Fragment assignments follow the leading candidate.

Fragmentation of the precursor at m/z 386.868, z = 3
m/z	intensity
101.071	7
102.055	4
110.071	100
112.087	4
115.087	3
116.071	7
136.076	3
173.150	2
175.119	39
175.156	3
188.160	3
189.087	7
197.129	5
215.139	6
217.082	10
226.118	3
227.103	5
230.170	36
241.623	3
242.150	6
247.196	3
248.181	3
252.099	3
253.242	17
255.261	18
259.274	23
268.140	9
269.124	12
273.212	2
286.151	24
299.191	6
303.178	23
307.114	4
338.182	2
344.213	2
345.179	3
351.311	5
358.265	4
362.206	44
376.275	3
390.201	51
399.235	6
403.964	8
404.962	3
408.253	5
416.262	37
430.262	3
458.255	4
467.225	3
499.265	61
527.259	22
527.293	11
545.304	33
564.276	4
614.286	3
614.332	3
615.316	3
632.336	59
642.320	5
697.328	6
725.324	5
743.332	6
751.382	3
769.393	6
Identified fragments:
  175.119 y1+ +R
  303.178 y2+ +Q
  416.262 y3+ +I
  545.304 y4+ +E
  632.336 y5+ +S
  769.393 y6+ +H
  390.201 b1+ +(+229.16)-C(+57.02)
  527.259 b2+ +H
  614.286 b3+ +S
  743.332 b4+ +E
  286.151 y2-NH3+
  399.235 y3-NH3+
  527.293 y4-H2O+
  751.382 y6-H2O+
  725.324 b4-H2O+
  362.206 a1+
  499.265 a2+
  189.087 internal SE-CO
  217.082 internal SE
  242.150 internal IQ
  467.225 internal HSEI
  101.071 imm. Q
  102.055 imm. E
  110.071 imm. H
  112.087 imm. R-NH3
  230.170 whole tag
Best candidate: (+229.16)-C(+57.02)HSEIQR
Assignment confidence: 99%
Formula: C44[13C]4H80N15[15N]O15S | Intensity explained: 75% | Cleavages seen: 6 of 6 | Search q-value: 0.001 | Neutral mass: 1157.582 Da

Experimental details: Taxonomy: Mytilus galloprovincialis. The sample: run type: fraction series; material: gills; mixed conditions: control, solvent control (acetone) and TDCPP 10 µg/L at 7 and 28 days; extract: high pH reversed-phase peptide fraction; fraction: fraction 2. Peptides were generated by digestion with trypsin. Which instrument? LTQ Orbitrap Elite.